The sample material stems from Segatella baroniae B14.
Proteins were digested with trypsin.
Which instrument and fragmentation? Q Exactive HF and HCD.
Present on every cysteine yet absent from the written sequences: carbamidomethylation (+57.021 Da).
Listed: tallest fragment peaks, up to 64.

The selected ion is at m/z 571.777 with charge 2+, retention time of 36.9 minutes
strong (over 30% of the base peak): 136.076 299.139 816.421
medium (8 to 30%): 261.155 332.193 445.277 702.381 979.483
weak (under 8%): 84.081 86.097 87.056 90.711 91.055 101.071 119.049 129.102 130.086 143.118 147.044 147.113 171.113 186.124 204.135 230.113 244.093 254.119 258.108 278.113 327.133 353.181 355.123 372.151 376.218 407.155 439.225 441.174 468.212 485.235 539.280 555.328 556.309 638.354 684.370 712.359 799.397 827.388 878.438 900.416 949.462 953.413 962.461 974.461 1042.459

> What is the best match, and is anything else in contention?
  YYNEQLAGGK | firm

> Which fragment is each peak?
immonium K-NH3 at 84.081; immonium L/I at 86.097; immonium N at 87.056; immonium Q at 101.071; y(1)-H2O at 129.102; y(1)-NH3 at 130.086; immonium Y at 136.076; y(1) at 147.113; y(2)-H2O at 186.124; y(2) at 204.135; int. EQ-CO at 230.113; int. NE at 244.093; int. EQ at 258.108; y(3) at 261.155; int. YN at 278.113; a(2) at 299.139; b(2) at 327.133; y(4) at 332.193; int. NEQ at 372.151; int. YNE at 407.155; b(3) at 441.174; y(5) at 445.277; int. NEQL at 485.235; y(6)-NH3 at 556.309; y(7)-H2O at 684.370; y(7) at 702.381; y(8)-NH3 at 799.397; y(8) at 816.421; y(9)-NH3 at 962.461; y(9) at 979.483